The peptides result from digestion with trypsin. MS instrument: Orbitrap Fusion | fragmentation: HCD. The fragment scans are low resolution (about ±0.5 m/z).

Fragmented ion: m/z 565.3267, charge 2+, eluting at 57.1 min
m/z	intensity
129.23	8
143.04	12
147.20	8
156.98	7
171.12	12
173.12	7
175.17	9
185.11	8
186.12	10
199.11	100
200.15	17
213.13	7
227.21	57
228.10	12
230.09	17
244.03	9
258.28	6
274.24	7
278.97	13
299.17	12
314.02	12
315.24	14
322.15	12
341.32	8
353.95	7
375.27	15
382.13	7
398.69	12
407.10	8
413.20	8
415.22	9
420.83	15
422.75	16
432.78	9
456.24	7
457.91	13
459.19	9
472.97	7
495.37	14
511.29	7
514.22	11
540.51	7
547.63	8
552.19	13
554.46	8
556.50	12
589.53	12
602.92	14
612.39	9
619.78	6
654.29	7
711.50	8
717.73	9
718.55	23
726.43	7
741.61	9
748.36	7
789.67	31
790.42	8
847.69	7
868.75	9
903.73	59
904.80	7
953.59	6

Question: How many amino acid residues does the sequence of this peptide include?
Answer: 10 residues.

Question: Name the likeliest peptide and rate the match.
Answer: {"LLNAEITLDK": "near certain, 99%"}

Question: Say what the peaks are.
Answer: 199.11 (a2), 903.73 (y8), 227.21 (b2), 789.67 (y7), 718.55 (y6), 375.27 (y3), 556.50 (parent-H2O 2+), 589.53 (y5), 868.75 (b8), 341.32 (b3), 129.23 (y1-H2O), 147.20 (y1), 904.80 (y8 iso1)

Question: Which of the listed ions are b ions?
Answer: b2, b3 and b8.